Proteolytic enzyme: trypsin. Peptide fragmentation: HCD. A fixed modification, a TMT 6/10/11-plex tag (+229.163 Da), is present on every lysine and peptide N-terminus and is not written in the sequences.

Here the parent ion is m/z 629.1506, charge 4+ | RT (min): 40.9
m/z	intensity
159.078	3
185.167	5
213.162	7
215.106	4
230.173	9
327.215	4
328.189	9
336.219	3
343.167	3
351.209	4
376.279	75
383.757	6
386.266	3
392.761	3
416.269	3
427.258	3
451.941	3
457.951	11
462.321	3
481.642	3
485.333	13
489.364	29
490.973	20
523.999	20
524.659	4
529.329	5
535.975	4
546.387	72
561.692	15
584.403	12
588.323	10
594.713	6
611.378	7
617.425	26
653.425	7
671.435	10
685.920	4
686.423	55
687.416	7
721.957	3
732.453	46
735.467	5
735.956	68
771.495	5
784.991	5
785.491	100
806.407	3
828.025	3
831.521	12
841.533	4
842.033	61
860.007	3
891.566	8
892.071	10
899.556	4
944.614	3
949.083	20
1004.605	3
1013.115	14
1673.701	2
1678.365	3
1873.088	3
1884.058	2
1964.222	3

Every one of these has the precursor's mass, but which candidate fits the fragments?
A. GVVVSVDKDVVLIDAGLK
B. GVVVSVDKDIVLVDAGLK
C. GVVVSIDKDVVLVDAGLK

Which one? C, GVVVSIDKDVVLVDAGLK.

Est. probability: 99%
Annotated peaks: VL-CO internal (185.167), VL internal (213.162), DV internal (215.106), intact tag (230.173), LVD internal (328.189), VDAG internal (343.167), y(1) (376.279), b(2) (386.266), y(6)²⁺ (416.269), DVVL internal (427.258), b(3) (485.333), y(2) (489.364), y(3) (546.387), b(4) (584.403), DKD internal (588.323), y(4) (617.425), b(5)-H2O (653.425), b(5) (671.435), b(9)²⁺ (686.423), y(5) (732.453), b(10)²⁺ (735.956), b(11)²⁺ (785.491), y(6) (831.521), b(12)²⁺ (842.033), b(13)²⁺ (891.566), b(13)²⁺+i (892.071), b(7) (899.556), y(7) (944.614), b(14)²⁺ (949.083), b(16)-NH3²⁺ (1004.605), b(16)²⁺ (1013.115)